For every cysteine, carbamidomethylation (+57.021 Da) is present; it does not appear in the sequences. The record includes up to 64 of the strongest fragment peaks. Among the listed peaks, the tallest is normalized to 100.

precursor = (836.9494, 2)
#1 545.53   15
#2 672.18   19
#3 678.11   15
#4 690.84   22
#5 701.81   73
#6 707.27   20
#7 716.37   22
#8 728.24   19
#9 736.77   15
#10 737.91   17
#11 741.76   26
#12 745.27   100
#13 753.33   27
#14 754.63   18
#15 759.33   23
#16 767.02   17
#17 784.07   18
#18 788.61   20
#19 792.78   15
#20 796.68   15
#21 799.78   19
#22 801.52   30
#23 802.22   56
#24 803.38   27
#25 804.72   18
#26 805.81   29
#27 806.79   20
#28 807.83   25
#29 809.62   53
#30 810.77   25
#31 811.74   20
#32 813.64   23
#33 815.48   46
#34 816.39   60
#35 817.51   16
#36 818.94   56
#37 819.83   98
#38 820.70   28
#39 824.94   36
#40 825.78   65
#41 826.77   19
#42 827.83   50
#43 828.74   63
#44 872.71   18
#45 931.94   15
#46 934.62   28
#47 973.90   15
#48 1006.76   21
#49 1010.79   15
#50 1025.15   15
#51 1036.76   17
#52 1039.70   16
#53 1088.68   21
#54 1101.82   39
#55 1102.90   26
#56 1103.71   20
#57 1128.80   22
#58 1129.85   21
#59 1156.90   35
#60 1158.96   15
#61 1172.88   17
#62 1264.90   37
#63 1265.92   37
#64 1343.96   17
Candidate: AISHYNDVIDTLLAK [fairly high]
Theoretical neutral mass: 1671.8832 Da; Share of listed intensity explained: 22%; Cleavages seen: 6 of 14; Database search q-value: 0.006
Peak assignments:
545.53: y5
701.81: y12++
745.27: y13++
801.52: b7
827.83: p-H2O++
872.71: y8
1101.82: y10
1102.90: y10 isotope
1128.80: b10
1264.90: y11

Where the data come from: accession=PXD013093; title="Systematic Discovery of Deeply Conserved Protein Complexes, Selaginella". Material from Selaginella moellendorffii was analysed. Sample details: run type: fraction series; material: green tissue; extract: native protein extract, size exclusion chromatography; fraction: SEC fraction 30. Peptides were produced with trypsin as the protease. Spectrometer: Orbitrap Fusion Lumos. Fragment tolerance: 0.5 m/z.